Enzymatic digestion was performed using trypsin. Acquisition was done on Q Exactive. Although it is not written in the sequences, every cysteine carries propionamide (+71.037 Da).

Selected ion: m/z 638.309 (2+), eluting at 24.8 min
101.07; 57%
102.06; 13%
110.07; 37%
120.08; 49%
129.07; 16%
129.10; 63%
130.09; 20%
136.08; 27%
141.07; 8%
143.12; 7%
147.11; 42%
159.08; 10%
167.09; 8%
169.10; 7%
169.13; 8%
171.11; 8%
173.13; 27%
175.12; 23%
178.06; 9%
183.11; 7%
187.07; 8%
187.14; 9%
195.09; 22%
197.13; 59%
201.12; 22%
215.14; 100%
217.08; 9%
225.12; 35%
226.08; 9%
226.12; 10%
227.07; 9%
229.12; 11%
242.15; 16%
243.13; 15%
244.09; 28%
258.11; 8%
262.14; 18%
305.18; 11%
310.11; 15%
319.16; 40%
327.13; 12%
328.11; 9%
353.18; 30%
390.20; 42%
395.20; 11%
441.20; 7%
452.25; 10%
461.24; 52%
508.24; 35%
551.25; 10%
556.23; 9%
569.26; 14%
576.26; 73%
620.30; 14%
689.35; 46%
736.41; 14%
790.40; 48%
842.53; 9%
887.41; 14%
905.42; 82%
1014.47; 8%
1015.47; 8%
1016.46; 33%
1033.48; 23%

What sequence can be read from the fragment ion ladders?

The precursor ion at m/z 638.309 carries charge 2+, so its neutral mass is 1274.603 Da.

y series from the C-terminal end, starting value H2O + H+ (19.018):
y1 147.11: +128.09 = K
y2 262.14: +115.03 = D
y3 319.16: +57.02 = G
y4 390.20: +71.04 = A
y5 461.24: +71.04 = A
y6 576.26: +115.02 = D
y7 689.35: +113.09 = L/I
y8 790.40: +101.05 = T
y9 905.42: +115.02 = D
y10 1033.48: +128.06 = Q
Intact peptide (MH+) less the final y ion: 242.13 = a gap, perhaps E + L/I, or K + N

The b-ion series, read from the N-terminus, with a start of 1.007 (one proton):
b2 243.13: +242.12 = a gap, perhaps E + L/I, or K + N
b 1014.47: +771.34 = residues not identified by this step
(MH+ - H2O) less the final b ion: 243.13 = a gap, perhaps D + K, or R + S

Combined: {242.12}QDTLDAAGDK. These steps give only the mass of each gap. L is written for L/I.

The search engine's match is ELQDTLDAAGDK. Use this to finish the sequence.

EL weighs 242.127, for the gap of 242.12.
The whole peptide comes to 1274.599 Da, against 1274.603 measured.

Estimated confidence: very strong, 99%
Peak assignments:
y1 147.11
y2 262.14
y3 319.16
y4 390.20
y5 461.24
y6 576.26
y7 689.35
y8 790.40
y9 905.42
y10 1033.48
b2 243.13
b10 1014.47
y1-H2O 129.10
y1-NH3 130.09
y9-H2O 887.41
y10-H2O 1015.47
y10-NH3 1016.46
y10-H2O++ 508.24
b2-H2O 225.12
b3-H2O 353.18
b5-H2O 569.26
a1 102.06
a2 215.14
internal AG 129.07
internal DA-CO 159.08
internal DA 187.07
internal LD-CO 201.12
internal DT 217.08
internal LD 229.12
internal LQ 242.15
internal QD 244.09
internal DAA 258.11
immonium Q 101.07